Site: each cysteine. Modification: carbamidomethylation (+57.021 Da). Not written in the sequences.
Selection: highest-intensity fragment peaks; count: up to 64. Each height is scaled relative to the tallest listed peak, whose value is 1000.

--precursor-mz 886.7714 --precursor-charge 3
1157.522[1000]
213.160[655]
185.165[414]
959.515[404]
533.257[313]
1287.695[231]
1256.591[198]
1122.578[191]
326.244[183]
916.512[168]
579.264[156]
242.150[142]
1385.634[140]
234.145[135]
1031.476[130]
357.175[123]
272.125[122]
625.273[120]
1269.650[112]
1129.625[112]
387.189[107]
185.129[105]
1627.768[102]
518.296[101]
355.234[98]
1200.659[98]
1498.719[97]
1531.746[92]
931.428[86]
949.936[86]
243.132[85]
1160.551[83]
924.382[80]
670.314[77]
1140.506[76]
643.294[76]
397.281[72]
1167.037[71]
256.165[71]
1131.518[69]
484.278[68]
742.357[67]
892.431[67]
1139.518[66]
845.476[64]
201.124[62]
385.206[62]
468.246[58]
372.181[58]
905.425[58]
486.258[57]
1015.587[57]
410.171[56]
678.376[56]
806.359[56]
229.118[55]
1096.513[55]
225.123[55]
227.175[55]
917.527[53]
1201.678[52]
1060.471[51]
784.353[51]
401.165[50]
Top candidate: VLIAAEYN(deam)GVELEVPEFNHPSDSK (very strong)
Molecular formula: C119H180N28O41 | Monoisotopic mass: 2657.2861 Da | Mass error: +2.4 ppm | Matched intensity: 63% | Bonds covered: 17 of 23 | Protein: Eukaryotic elongation factor-1 B gamma (EEF1Bgamma, D7G6C4) | Protein positions: 17-40 | Organism: Ectocarpus siliculosus | Precursor neutral mass: 2657.292 Da
Fragment matches: {"y2": 234.145, "y5": 533.257, "y6": 670.314, "y7": 784.353, "y8": 931.428, "y9": 1060.471, "y10": 1157.522, "y10²⁺": 579.264, "y11": 1256.591, "y12": 1385.634, "y13": 1498.719, "y14": 1627.768, "y16²⁺": 892.431, "y17²⁺": 949.936, "y18²⁺": 1031.476, "y20²⁺": 1131.518, "y21²⁺": 1167.037, "b2": 213.160, "b3": 326.244, "b4": 397.281, "y10-H2O": 1139.518, "y10-NH3": 1140.506, "a2": 185.165, "int IA": 185.129, "int VE-CO": 201.124, "int EL-H2O": 225.123, "int LI": 227.175, "int VE": 229.118, "int EL": 243.132, "int IAA": 256.165, "int AAE": 272.125, "int IAAE": 385.206, "int N(deam)GVE": 401.165, "int PEFNH": 625.273}

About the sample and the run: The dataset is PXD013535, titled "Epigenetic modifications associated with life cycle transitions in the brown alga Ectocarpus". The sample comes from Ectocarpus siliculosus. The digesting enzyme was trypsin. These are HCD spectra acquired on Q Exactive HF-X.